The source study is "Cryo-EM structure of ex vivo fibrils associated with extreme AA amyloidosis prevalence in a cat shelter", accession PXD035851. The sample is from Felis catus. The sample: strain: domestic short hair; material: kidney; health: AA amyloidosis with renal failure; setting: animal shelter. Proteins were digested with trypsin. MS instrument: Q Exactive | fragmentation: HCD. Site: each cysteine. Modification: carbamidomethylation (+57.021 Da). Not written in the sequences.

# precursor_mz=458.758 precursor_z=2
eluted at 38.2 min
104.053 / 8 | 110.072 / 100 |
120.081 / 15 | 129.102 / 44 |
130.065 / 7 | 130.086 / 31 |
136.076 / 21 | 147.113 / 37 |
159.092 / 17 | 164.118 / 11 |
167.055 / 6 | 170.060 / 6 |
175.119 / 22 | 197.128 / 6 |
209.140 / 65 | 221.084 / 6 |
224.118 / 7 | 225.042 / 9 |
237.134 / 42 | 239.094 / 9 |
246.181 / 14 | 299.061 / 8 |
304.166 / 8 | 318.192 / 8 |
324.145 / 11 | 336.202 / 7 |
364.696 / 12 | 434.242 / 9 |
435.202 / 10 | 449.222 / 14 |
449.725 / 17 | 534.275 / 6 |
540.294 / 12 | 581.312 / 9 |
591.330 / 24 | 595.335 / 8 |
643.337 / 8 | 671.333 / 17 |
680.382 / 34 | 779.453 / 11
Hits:
* HVVFGMVK, high
Modified residues: none
Theoretical neutral mass: 915.5000 Da
Explained intensity: 67%
Backbone bonds with an ion: 7 of 7
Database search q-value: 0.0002
Neutral mass: 915.501 Da
Residues whose order the peaks leave open: none
Peak labels:
imm(M)	104.053
imm(H)	110.072
imm(F)	120.081
y1-H2O	129.102
y1-NH3	130.086
y1	147.113
a2	209.140
b2	237.134
y2	246.181
internal VFG	304.166
b3-H2O	318.192
b3	336.202
y4	434.242
b5	540.294
y5	581.312
a6	643.337
b6	671.333
y6	680.382
y7	779.453